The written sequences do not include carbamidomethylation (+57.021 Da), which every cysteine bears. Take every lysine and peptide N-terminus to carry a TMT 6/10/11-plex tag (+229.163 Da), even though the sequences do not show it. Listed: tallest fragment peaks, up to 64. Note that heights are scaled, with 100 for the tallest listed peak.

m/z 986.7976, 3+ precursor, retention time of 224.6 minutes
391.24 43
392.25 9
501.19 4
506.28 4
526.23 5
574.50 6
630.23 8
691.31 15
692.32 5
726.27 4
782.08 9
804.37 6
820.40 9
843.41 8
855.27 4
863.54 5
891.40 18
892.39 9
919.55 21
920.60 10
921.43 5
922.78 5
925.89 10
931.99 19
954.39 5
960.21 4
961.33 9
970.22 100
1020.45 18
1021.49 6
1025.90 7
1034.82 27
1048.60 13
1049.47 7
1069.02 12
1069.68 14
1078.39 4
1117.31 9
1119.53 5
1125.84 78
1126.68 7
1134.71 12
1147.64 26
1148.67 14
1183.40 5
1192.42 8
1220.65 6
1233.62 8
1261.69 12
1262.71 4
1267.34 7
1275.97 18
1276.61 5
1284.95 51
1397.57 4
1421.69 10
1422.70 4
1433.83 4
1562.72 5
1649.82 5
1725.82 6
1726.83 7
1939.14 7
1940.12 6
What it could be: {"IYEGQVEVNGDEYNVESIDGQPGAF": "99%"}
Chemical formula: C127[13C]4H193N30[15N]O47; Precursor error: -2.0 ppm; Precursor neutral mass: 2957.371 Da; Peptide ends: one end was not made by the enzyme
Peak identities:
* 391.24 = y4
* 392.25 = y4 iso1
* 501.19 = y5-H2O
* 506.28 = b2
* 691.31 = y7
* 782.08 = b12(2+)
* 804.37 = y8
* 820.40 = b5
* 863.54 = b13(2+)
* 891.40 = y9
* 892.39 = y9 iso1
* 919.55 = b6
* 970.22 = b15(2+)
* 1020.45 = y10
* 1021.49 = y10 iso1
* 1034.82 = b16(2+)
* 1048.60 = b7
* 1049.47 = b7 iso1
* 1069.02 = b17-H2O(2+)
* 1119.53 = y11
* 1125.84 = b18-H2O(2+)
* 1134.71 = b18(2+)
* 1147.64 = b8
* 1148.67 = b8 iso1
* 1220.65 = b20(2+)
* 1233.62 = y12
* 1261.69 = b9
* 1262.71 = b9 iso1
* 1284.95 = b21(2+)
* 1433.83 = b11
* 1562.72 = b12
* 1725.82 = b13
* 1726.83 = b13 iso1

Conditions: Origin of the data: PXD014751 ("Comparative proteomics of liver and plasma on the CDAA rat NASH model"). Species sampled: Rattus norvegicus. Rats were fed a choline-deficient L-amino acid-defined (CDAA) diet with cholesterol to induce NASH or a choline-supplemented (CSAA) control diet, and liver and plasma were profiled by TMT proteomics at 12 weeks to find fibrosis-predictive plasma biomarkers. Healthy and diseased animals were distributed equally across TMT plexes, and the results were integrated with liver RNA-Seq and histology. Digestion of the proteins employed trypsin. Recorded with CID fragmentation (instrument: Orbitrap Fusion Lumos). Fragments were measured at unit resolution, so match them within 0.5 m/z.